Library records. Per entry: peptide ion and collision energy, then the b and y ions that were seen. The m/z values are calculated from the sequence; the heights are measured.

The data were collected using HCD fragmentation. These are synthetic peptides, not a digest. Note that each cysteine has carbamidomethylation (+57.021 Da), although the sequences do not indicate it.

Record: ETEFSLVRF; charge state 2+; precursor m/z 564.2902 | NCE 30
166.086,11% y1
231.098,14% b2
311.190,1% y5++
322.187,34% y2
360.140,7% b3
384.724,4% y6++
421.256,38% y3
534.340,38% y4
621.372,100% y5
768.440,59% y6
897.483,33% y7
998.531,2% y8

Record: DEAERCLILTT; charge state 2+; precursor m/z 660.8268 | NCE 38
120.066,30% y1
221.113,58% y2
245.077,28% b2
316.114,6% b3
334.197,1% y3
381.148,12% b6++
437.690,5% b7++
445.157,3% b4
601.258,15% b5
603.313,2% y10++
761.288,43% b6
874.372,94% b7
876.497,2% y7
987.456,100% b8
1005.540,2% y8
1076.577,4% y9
1100.541,33% b9

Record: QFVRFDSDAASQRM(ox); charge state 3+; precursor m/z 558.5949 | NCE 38
166.053,100% y1
269.126,10% y4++
276.134,4% b2
304.645,2% y5++
322.154,11% y2
339.690,4% b5++
375.203,3% b3
450.213,24% y3
498.233,5% b8++
537.245,93% y4
608.282,54% y5
678.372,3% b5
679.319,25% y6
699.825,17% y12++
773.359,10% y13++
793.399,8% b6
880.431,4% b7
995.458,28% b8
1066.495,6% b9

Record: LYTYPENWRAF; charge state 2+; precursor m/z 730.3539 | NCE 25
166.086,2% y1
237.123,8% y2
277.155,21% b2
378.202,21% b3
393.224,2% y3
460.225,20% y7++
541.266,2% b4
541.756,9% y8++
579.304,2% y4
592.280,2% y9++
647.814,1% b10++
673.812,2% y10++
693.347,4% y5
822.389,4% y6
919.442,100% y7
1082.505,17% y8
1183.553,32% y9
1346.616,2% y10

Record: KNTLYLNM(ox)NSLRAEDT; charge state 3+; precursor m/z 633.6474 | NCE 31
120.066,100% y1
235.092,73% y2
243.145,21% b2
344.193,17% b3
367.216,5% b6++
424.237,6% b7++
435.172,5% y4
457.277,47% b4
497.755,33% b8++
526.737,11% y9++
583.759,10% y10++
591.273,54% y5
598.292,18% b10++
620.340,97% b5
640.301,5% y11++
704.357,94% y6
732.885,19% b12++
733.424,71% b6
768.404,11% b13++
791.389,75% y7
832.925,31% b14++
847.467,46% b7
890.438,35% b15++
905.432,82% y8
994.503,8% b8
1052.468,14% y9
1166.511,10% y10

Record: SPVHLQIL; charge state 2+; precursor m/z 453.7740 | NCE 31
132.102,53% y1
185.092,7% b2
245.186,18% y2
267.655,2% b5++
331.685,25% b6++
421.219,34% b4
534.303,50% b5
662.362,100% b6
775.446,17% b7

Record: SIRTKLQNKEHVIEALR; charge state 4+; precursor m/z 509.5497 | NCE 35
175.119,36% y1
201.123,4% b2
288.203,5% y2
293.687,1% b5++
301.187,3% y5++
350.229,14% b6++
357.224,6% b3
359.240,33% y3
414.259,3% b7++
419.251,8% y7++
445.921,57% b11+++
446.249,37% y11+++
458.272,5% b4
478.944,49% b12+++
483.772,1% y8++
483.944,3% y12+++
488.283,94% y4
516.639,8% b13+++
535.327,4% b9++
547.819,3% y9++
559.653,3% b14+++
560.325,2% y14+++
583.332,4% b15+++
586.367,20% b5
599.849,5% b10++
601.367,100% y5
604.841,7% y10++
612.359,3% y15+++
668.378,34% b11++
668.870,24% y11++
699.451,4% b6
700.435,18% y6
717.912,8% b12++
725.412,2% y12++
827.510,2% b7
837.494,6% y7
941.553,1% b8
966.537,3% y8
1198.690,1% b10

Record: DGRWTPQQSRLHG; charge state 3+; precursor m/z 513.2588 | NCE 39
173.056,8% b2
213.098,35% y2
308.646,6% b5++
326.182,7% y3
329.157,30% b3
357.172,9% b6++
461.746,17% y8++
482.283,9% y4
515.236,13% b4
569.315,44% y5
606.797,61% b10++
616.284,100% b5
663.339,16% b11++
697.374,58% y6
825.433,17% y7
841.395,12% b7
922.485,13% y8

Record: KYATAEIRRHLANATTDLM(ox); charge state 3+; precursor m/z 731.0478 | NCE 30
166.053,48% y1
279.137,13% y2
292.166,2% b2
664.330,1% b6
670.383,1% b11++
762.923,1% b13++
764.407,2% y13++
798.442,1% b14++
848.966,2% b15++
864.446,1% y15++
899.490,3% b16++
914.970,4% y16++
950.489,17% y17++
957.003,100% b17++
1013.545,20% b18++
1032.021,14% y18++

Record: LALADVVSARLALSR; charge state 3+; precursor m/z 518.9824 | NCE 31
175.119,2% y1
185.128,25% b2
298.213,5% b3
437.267,3% y8++
486.801,9% y9++
536.335,23% y10++
593.849,44% y11++
629.367,72% y12++
685.909,100% y13++
721.428,44% y14++